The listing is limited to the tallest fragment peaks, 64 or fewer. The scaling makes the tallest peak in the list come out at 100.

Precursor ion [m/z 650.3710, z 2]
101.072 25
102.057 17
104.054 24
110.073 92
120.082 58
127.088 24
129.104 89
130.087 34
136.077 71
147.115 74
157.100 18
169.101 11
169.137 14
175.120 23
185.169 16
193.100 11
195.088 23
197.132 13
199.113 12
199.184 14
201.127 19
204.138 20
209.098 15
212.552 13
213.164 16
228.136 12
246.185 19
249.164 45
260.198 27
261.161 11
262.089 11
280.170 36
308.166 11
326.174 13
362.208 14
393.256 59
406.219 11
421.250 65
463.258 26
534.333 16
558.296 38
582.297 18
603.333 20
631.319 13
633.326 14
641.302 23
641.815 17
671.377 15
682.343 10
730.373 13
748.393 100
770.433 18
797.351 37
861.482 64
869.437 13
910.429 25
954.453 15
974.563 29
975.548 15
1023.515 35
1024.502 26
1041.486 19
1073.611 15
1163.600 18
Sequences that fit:
1. EPVLLVGETGTGK, 99%
Precursor error: +14.8 ppm
Share of listed intensity explained: 37%
Bond coverage: 8 of 12
Protein: Midasin (MDN1, Q9NU22)
Position in protein: 671-683
Specificity: one end was not made by the enzyme
Residues whose order the peaks leave open: E1-P2, V6-E8, G10-T11
Matched peaks:
102.06  a1
129.10  y1-H2O
130.09  y1-NH3
147.12  y1
199.11  a2
204.14  y2
209.10  b2-H2O
308.17  b3-H2O
326.17  b3
362.21  y4
421.25  b4-H2O
463.26  y5
534.33  b5-H2O
631.32  y7-H2O
730.37  y8-H2O
748.39  y8
861.48  y9
974.56  y10
1073.61  y11

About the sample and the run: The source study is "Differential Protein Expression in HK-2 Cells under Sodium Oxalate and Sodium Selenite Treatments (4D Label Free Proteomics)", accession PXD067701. Derived from Homo sapiens. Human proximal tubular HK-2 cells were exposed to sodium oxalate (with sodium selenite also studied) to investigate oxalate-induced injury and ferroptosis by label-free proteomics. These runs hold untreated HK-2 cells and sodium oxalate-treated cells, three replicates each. The proteins were cleaved with trypsin. Instrument: Q Exactive, HCD.